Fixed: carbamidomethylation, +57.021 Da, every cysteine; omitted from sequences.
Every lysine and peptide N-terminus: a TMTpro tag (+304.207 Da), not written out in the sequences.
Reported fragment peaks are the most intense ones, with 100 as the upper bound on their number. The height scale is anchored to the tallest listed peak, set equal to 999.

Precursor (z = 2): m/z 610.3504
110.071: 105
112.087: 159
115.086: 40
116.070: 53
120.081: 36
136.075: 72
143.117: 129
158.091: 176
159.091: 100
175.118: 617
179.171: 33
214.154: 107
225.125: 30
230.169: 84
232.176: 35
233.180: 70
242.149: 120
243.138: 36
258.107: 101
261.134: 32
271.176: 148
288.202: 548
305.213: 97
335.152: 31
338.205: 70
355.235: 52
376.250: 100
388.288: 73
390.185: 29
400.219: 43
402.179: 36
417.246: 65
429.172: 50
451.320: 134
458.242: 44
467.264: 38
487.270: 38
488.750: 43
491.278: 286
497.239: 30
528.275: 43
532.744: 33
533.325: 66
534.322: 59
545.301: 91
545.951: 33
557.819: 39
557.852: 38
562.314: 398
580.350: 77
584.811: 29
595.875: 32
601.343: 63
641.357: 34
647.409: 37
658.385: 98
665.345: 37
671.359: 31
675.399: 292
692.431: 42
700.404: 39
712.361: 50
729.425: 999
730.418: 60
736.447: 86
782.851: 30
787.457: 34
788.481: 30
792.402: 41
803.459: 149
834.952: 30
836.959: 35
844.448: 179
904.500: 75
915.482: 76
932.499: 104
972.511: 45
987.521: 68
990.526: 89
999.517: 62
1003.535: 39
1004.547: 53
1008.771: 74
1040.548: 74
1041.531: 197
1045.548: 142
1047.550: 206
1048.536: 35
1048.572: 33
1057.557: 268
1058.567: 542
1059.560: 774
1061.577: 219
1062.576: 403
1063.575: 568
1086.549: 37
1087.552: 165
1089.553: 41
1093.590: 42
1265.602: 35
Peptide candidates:
* ADALQELR (almost certain)
Modified residues: only the fixed ones
Molecular formula: C46[13C]7H91N13[15N]2O17
Calculated mass: 1218.6893 Da
Share of listed intensity explained: 41%
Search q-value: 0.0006
From protein: Prelamin-A/C (LMNA, P02545)
Position in protein: 242-249
Taxon: Homo sapiens
Annotation: 112.087 = imm(R-NH3), 158.091 = y1-NH3, 175.118 = y1, 271.176 = y2-NH3, 288.202 = y2, 305.213 = whole tag, 376.250 = b1, 400.219 = y3-NH3, 417.246 = y3, 491.278 = b2, 528.275 = y4-NH3, 534.322 = a3, 545.301 = y4, 562.314 = b3, 601.343 = p-H2O^2+, 641.357 = y5-NH3, 658.385 = y5, 675.399 = b4, 729.425 = y6, 803.459 = b5, 844.448 = y7, 904.500 = a6, 915.482 = b6-NH3, 932.499 = b6

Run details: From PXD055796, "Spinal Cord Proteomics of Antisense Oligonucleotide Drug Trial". The sample material stems from Homo sapiens. Proteins were cut into peptides with trypsin. Acquisition: HCD on Orbitrap Astral.